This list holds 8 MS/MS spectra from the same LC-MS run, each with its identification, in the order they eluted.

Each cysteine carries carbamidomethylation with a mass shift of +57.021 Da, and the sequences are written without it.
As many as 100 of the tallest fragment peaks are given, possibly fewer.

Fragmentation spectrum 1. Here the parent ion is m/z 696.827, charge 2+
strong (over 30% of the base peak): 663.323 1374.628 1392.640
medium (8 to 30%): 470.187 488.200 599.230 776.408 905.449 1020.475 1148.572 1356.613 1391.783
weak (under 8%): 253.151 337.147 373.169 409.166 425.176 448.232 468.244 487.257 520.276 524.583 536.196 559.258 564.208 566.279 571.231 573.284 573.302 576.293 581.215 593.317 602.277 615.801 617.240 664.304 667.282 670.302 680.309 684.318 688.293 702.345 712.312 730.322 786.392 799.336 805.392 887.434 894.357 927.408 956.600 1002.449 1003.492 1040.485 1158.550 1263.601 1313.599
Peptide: EDKDELSQICR
Match confidence: 0.99
Explained intensity: 66% | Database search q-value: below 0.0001
Peaks accounted for:
* 373.17 = b3
* 448.23 = y3
* 470.19 = b4-H2O
* 488.20 = b4
* 566.28 = y9-NH3++
* 576.29 = y4
* 599.23 = b5-H2O
* 617.24 = b5
* 663.32 = y5
* 712.31 = b6-H2O
* 730.32 = b6
* 776.41 = y6
* 887.43 = y7-H2O
* 905.45 = y7
* 927.41 = b8-H2O
* 1020.48 = y8
* 1040.49 = b9-H2O
* 1148.57 = y9
* 1263.60 = y10
* 1392.64 = precursor

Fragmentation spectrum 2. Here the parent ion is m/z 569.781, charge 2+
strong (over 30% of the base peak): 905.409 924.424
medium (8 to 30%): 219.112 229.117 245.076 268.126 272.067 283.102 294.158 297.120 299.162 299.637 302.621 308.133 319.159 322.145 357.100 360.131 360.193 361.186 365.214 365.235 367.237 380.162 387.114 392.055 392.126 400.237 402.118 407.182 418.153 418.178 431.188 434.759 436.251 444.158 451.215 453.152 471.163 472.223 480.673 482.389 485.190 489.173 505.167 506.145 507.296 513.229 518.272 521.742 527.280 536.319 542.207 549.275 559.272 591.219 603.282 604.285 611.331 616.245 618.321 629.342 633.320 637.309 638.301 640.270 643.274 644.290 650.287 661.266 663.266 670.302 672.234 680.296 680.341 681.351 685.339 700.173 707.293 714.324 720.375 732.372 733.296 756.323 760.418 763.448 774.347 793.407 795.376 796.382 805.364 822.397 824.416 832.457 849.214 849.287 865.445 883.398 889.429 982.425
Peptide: TIECQAAFAK
Match confidence: 0.90
Explained intensity: 13% | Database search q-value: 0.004
Peaks accounted for:
* 365.21 = y3
* 436.25 = y4
* 507.30 = y5
* 618.32 = y6-NH3
* 756.32 = b7-H2O
* 774.35 = b7
* 795.38 = y7
* 924.42 = y8

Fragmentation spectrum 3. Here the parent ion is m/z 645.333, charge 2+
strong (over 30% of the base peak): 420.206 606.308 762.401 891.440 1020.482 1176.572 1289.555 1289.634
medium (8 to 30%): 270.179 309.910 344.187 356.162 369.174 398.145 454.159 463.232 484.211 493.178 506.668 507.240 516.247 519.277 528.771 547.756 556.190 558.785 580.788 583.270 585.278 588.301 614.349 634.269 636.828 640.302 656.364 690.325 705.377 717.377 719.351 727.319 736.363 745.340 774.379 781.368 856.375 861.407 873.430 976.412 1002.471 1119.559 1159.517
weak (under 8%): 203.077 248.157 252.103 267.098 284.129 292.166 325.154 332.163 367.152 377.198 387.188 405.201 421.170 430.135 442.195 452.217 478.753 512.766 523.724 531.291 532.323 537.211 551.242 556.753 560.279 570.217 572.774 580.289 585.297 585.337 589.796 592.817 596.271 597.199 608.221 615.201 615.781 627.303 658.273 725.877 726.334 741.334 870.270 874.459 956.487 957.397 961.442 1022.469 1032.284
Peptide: IGVEEGVSVGDTK
Match confidence: 0.99
Explained intensity: 43% | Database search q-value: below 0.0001
Peaks accounted for:
* 248.16 = y2
* 270.18 = b3
* 344.19 = y7-H2O++
* 420.21 = y4
* 519.28 = y5
* 560.28 = y11++
* 588.30 = y6-H2O
* 606.31 = y6
* 705.38 = y7
* 762.40 = y8
* 873.43 = y9-H2O
* 891.44 = y9
* 1002.47 = y10-H2O
* 1020.48 = y10
* 1119.56 = y11
* 1176.57 = y12

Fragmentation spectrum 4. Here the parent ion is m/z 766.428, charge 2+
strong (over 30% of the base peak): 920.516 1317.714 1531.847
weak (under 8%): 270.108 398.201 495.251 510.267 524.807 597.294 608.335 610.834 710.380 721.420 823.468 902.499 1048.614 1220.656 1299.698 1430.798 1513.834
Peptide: TLPGDKPLLSAYTR
Match confidence: 0.99
Explained intensity: 98% | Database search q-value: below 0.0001
Peaks accounted for:
* 270.11 = int(PGD)
* 398.20 = int(PGDK)
* 495.25 = int(PGDKP)
* 510.27 = y4
* 524.81 = y9++
* 597.29 = y5
* 608.34 = int(PGDKPL)
* 610.83 = y11++
* 710.38 = y6
* 823.47 = y7
* 902.50 = y8-H2O
* 920.52 = y8
* 1048.61 = y9
* 1220.66 = y11
* 1299.70 = y12-H2O
* 1317.71 = y12
* 1430.80 = y13
* 1531.85 = precursor

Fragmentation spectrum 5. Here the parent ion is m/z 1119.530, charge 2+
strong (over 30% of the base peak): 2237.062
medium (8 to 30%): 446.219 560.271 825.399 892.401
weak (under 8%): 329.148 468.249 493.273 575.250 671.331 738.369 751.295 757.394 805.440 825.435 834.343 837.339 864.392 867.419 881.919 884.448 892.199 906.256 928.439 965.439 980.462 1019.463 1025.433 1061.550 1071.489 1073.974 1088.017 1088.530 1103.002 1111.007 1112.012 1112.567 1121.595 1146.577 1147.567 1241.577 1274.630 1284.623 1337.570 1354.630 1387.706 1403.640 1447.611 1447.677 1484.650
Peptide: AQEFQM[+15.9949]TLQFNQPVNPSDK
Match confidence: 0.90
Explained intensity: 21% | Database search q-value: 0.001
Peaks accounted for:
* 329.15 = b3
* 446.22 = y4
* 560.27 = y5
* 738.37 = y7-H2O
* 751.30 = b6
* 834.34 = b7-H2O
* 867.42 = y8-NH3
* 881.92 = y15++
* 884.45 = y8
* 965.44 = b8
* 980.46 = y9-H2O
* 1111.01 = precursor-NH3++
* 1337.57 = b11-NH3
* 1354.63 = b11

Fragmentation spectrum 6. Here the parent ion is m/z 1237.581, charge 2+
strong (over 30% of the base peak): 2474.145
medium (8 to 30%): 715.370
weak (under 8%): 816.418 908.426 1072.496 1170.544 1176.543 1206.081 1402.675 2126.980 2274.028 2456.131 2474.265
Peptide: TVFGQM[+15.9949]LDYVQGSSETPQTDVR
Match confidence: 0.90
Explained intensity: 89% | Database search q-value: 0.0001
Peaks accounted for:
* 715.37 = y6
* 816.42 = y7
* 1170.54 = b10
* 1176.54 = y11
* 2126.98 = y19
* 2274.03 = y20
* 2474.15 = precursor

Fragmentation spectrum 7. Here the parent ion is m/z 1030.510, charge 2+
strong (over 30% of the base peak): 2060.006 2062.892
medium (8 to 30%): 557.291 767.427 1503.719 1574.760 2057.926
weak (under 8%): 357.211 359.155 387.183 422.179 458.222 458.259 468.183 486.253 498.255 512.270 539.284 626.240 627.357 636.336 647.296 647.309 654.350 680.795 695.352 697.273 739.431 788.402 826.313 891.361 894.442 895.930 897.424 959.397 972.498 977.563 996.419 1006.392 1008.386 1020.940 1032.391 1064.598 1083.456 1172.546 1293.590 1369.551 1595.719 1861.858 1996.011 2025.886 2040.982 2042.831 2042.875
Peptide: VVASEAPLPISGIEAGM[+15.9949]CSR
Match confidence: 0.99
Explained intensity: 57% | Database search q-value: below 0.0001
Peaks accounted for:
* 357.21 = b4
* 359.16 = int(ASEA)
* 387.18 = int(VASE)
* 422.18 = y3
* 458.26 = a5
* 486.25 = b5
* 539.28 = b6-H2O
* 557.29 = b6
* 626.24 = y5
* 636.34 = b7-H2O
* 647.30 = y12++
* 654.35 = b7
* 697.27 = y6
* 739.43 = a8
* 767.43 = b8
* 826.31 = y7
* 895.93 = y17++
* 977.56 = b10
* 996.42 = y9
* 1064.60 = b11
* 1083.46 = y10
* 1293.59 = y12
* 1503.72 = y14
* 1574.76 = y15
* 1861.86 = y18
* 2060.01 = precursor

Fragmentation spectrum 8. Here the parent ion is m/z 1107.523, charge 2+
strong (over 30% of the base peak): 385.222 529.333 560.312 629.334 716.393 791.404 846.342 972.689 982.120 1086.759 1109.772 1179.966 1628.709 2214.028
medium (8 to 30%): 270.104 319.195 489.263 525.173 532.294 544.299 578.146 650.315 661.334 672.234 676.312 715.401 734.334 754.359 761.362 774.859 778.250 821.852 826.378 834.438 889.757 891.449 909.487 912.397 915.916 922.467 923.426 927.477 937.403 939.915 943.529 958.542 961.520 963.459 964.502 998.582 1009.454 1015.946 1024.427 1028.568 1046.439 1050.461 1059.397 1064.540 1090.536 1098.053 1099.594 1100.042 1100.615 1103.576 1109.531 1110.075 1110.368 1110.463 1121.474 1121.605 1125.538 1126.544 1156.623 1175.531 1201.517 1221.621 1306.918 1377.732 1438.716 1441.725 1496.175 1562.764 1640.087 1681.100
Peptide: VVWFECDGTYEIEGPITAK
Match confidence: 0.90
Explained intensity: 17% | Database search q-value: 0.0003
Peaks accounted for:
* 319.20 = y3
* 385.22 = b3
* 529.33 = y5
* 532.29 = b4
* 661.33 = b5
* 715.40 = y7
* 1103.58 = y10-NH3
* 1221.62 = y11
* 1628.71 = b13
* 2214.03 = precursor

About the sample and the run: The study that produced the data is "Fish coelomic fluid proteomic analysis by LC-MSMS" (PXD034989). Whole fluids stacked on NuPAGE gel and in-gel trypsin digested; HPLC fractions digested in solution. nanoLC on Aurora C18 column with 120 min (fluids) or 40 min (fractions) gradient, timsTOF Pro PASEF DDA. The peptides come from proteins digested with trypsin. Analysis was carried out on timsTOF Pro.